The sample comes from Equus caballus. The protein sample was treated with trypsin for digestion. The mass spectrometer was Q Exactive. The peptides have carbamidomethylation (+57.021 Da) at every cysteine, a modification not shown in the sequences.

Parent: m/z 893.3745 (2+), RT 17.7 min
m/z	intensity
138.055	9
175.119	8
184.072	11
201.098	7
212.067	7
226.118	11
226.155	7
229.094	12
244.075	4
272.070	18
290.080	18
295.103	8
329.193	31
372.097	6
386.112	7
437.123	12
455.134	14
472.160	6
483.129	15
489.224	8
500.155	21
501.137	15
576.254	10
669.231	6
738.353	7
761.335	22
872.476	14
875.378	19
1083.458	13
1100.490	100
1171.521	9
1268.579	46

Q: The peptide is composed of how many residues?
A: Number of residues: 17.

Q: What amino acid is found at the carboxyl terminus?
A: Arginine, i.e. R.

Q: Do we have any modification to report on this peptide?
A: No, nothing to report.

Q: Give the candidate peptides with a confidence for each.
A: ECNNPAPQNGGASCPGR, very high

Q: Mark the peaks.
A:
| m/z | ion |
|---|---|
| 175.119 | y1 |
| 329.193 | y3 |
| 489.224 | y4 |
| 576.254 | y5 |
| 761.335 | y8 |
| 875.378 | y9 |
| 1100.490 | y11 |
| 1171.521 | y12 |
| 1268.579 | y13 |
| 290.080 | b2 |
| 1083.458 | y11-NH3 |
| 272.070 | b2-H2O |
| 386.112 | b3-H2O |
| 500.155 | b4-H2O |
| 501.137 | b4-NH3 |
| 669.231 | b6-NH3 |
| 201.098 | int. NN-CO |
| 226.118 | int. PQ |
| 229.094 | int. NN |

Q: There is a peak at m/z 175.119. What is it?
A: The annotation at m/z 175.119 is y1, which stands for the last residue (R), charge 1+.

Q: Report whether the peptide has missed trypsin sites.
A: None were missed.

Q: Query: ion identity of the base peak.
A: The annotation at m/z 1100.490 is y11, which stands for the last 11 residues (PQNGGASCPGR), charge 1+.